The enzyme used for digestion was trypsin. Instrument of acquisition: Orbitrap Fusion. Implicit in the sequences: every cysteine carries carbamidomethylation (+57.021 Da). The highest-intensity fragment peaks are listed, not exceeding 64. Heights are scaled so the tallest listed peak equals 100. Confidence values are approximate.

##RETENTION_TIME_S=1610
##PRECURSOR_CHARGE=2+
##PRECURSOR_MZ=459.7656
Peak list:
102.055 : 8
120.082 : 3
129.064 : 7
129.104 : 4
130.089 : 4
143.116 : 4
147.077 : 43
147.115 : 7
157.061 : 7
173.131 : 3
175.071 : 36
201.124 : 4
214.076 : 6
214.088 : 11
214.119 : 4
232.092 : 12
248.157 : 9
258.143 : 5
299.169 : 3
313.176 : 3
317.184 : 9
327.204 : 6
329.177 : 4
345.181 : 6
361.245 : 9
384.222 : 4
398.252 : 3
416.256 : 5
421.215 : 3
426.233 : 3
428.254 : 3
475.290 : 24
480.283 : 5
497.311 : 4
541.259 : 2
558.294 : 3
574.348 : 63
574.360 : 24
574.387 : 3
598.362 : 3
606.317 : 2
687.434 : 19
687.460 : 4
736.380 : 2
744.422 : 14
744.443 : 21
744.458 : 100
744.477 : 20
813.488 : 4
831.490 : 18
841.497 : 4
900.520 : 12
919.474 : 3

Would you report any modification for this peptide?
No, none to report.

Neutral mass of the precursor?
917.517 Da, obtained as 2 × (m/z − 1.00728).

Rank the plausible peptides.
SSGLVNITK
ID confidence: secure, 99%
Close rivals: n/a

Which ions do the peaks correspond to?
129.104 [y(1)-18], 147.077 [a(2)], 147.115 [y(1)], 157.061 [b(2)-18], 175.071 [b(2)], 214.119 [VN internal], 232.092 [b(3)], 248.157 [y(2)], 258.143 [SGL internal], 317.184 [a(4)], 327.204 [LVN internal], 345.181 [b(4)], 361.245 [y(3)], 384.222 [GLVN internal], 416.256 [y(8)^2+], 426.233 [b(5)-18], 428.254 [VNIT internal], 475.290 [y(4)], 541.259 [b(6)-17], 558.294 [b(6)], 574.360 [y(5)], 687.434 [y(6)], 744.458 [y(7)], 813.488 [y(8)-18], 831.490 [y(8)]

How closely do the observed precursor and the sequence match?
Taking 459.7664 as the calculated m/z, the error equals -1.7 ppm.

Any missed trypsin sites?
The peptide contains none.

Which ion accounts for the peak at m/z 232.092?
The identity of the m/z 232.092 peak is b(3): the first 3 residues (SSG), charge 1+.

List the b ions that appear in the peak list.
b2, b3, b4 and b6.